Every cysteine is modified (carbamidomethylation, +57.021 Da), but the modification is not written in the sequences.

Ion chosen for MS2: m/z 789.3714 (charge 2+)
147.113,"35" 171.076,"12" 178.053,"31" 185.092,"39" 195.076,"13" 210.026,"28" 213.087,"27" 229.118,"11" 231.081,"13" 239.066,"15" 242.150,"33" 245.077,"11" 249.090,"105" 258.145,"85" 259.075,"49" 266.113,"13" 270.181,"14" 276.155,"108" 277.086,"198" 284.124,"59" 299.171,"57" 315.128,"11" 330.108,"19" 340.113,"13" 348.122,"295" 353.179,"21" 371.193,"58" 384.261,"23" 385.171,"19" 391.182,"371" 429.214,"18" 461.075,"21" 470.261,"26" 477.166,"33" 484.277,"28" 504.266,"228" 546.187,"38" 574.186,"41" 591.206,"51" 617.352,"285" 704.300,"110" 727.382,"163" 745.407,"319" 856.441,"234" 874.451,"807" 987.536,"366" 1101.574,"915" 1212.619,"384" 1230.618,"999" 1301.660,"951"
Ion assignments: {"147.113": "y1", "213.087": "b2-CH4SO", "229.118": "internal-ID", "242.150": "internal-QL", "245.077": "internal-DQ[Deamidated]", "249.090": "a2", "258.145": "y2-H2O", "259.075": "b2-H2O", "276.155": "y2", "277.086": "b2", "284.124": "b3-CH4SO", "315.128": "internal-AEN", "330.108": "b3-H2O", "348.122": "b3", "353.179": "internal-LEQ-H2O", "371.193": "internal-LEQ", "391.182": "y3", "429.214": "y7-NH3(2+)", "470.261": "internal-QLID", "477.166": "b4", "484.277": "internal-LEQL", "504.266": "y4", "574.186": "b5-NH3", "591.206": "b5", "617.352": "y5", "704.300": "b6", "745.407": "y6", "856.441": "y7-H2O", "874.451": "y7", "987.536": "y8", "1101.574": "y9", "1212.619": "y10-H2O", "1230.618": "y10", "1301.660": "y11"}
Call: M[Oxidation]EAENLEQLIDQ[Deamidated]K, 99%
Modifications: oxidation on M1 and deamidation on Q12
Theoretical neutral mass: 1576.7291 Da
Matched intensity: 93%
Bonds covered: 11 of 12
Organism: Homo sapiens

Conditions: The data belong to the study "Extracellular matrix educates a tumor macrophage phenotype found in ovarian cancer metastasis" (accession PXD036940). Sample from Homo sapiens. Sample details: clinical group: ovarian cancer metastasis; extract: ECM enrichment, urea solubilization, trypsin digest. Protein cleavage by trypsin. Acquisition instrument: Q Exactive.